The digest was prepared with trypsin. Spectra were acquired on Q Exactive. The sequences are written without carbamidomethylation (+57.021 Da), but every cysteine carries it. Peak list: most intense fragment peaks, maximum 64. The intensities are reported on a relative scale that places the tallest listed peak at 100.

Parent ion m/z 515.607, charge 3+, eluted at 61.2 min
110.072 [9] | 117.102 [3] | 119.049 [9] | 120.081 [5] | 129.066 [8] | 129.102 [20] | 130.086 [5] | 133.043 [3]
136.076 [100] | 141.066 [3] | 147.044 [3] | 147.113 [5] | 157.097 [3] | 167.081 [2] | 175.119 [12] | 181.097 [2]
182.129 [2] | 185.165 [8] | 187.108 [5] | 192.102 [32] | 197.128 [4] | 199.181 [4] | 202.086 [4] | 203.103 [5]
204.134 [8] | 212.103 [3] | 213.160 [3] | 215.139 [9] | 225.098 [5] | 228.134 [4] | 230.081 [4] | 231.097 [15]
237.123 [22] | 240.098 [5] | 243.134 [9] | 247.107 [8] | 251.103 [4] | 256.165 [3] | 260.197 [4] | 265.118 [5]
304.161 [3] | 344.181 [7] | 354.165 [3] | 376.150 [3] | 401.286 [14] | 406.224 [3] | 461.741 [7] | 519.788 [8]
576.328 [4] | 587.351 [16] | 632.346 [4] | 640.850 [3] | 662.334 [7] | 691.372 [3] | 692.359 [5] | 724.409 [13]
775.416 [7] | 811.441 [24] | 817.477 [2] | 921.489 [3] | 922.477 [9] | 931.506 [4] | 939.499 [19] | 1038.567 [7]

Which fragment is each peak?
175.119 y1 | 401.286 y3 | 587.351 y5 | 724.409 y6 | 811.441 y7 | 406.224 y7++ | 939.499 y8 | 1038.567 y9 | 519.788 y9++ | 576.328 y10++ | 640.850 y11++ | 691.372 y12++ | 265.118 b2 | 921.489 y8-H2O | 922.477 y8-NH3 | 461.741 y8-NH3++ | 247.107 b2-H2O | 376.150 b3-H2O | 237.123 a2 | 185.165 int(LV-CO) | 203.103 int(TE-CO) | 213.160 int(LV) | 215.139 int(EL-CO) | 225.098 int(SH) | 228.134 int(VQ) | 231.097 int(TE) | 243.134 int(EL) | 344.181 int(TEL) | 110.072 imm. H | 136.076 imm. Y

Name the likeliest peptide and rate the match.
* YTELVQSHADLLR, probability 99%

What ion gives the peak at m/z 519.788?
m/z 519.788 represents y9++, namely the last 9 residues (VQSHADLLR), charge 2+.

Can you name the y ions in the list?
y1, y3, y5, y6, y7, y8, y9, y10, y11 and y12.

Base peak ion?
That peak, m/z 136.076, is imm. Y: the immonium ion of tyrosine.